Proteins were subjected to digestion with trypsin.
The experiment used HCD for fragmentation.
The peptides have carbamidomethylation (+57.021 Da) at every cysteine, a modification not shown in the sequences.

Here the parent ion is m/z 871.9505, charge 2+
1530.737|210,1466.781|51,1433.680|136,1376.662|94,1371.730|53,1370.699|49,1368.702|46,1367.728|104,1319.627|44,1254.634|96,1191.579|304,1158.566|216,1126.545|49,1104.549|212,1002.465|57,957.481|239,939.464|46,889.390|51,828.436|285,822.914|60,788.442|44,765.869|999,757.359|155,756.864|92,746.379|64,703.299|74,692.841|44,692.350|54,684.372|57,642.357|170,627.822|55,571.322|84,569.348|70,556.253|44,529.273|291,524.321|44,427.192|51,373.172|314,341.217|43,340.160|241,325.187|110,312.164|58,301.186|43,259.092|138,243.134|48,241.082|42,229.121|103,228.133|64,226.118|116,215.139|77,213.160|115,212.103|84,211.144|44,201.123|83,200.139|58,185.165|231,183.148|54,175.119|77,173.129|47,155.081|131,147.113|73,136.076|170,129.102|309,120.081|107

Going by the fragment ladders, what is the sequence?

The precursor ion (m/z 871.9505, charge 2+) has a neutral mass of 1741.886 Da.

The y ions, taken from the C-terminus, build up from water plus a proton (19.018):
y? 373.172: +354.154 = a gap of unknown composition
y? 529.273: +156.101 = R
y? 642.357: +113.084 = L/I
y? 828.436: +186.079 = W
y? 957.481: +129.045 = E
y? 1104.549: +147.068 = F
y? 1191.579: +87.030 = S
y? 1319.627: +128.048 = Q
y? 1376.662: +57.035 = G
y? 1433.680: +57.018 = G
y? 1530.737: +97.057 = P
Beyond the last y ion, up to the whole peptide (MH+): 212.16 = a gap, perhaps L/I + V

That gives <212.16>PGGQSFEWLR<354.154>; these steps do not settle the rest. I and L are not distinguished.

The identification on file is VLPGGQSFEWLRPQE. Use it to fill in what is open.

- VL: calculated 212.152, observed 212.16
- PQE: calculated 354.154, observed 354.154
Its calculated mass is 1741.879 Da, and the precursor gives 1741.886.

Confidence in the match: secure
Ions assigned:
  120.081 imm F
  155.081 internal PG
  183.148 internal LP-28
  185.165 a2
  211.144 internal LP
  212.103 internal PGG
  213.160 b2
  226.118 internal PQ
  259.092 y2-17
  325.187 internal LPGG
  340.160 internal PGGQ
  373.172 y3
  427.192 internal PGGQS
  529.273 y4
  642.357 y5
  756.864 y13-18^2
  757.359 y13-17^2
  765.869 y13^2
  828.436 y6
  939.464 y7-18
  957.481 y7
  1104.549 y8
  1191.579 y9
  1319.627 y10
  1376.662 y11
  1433.680 y12
  1530.737 y13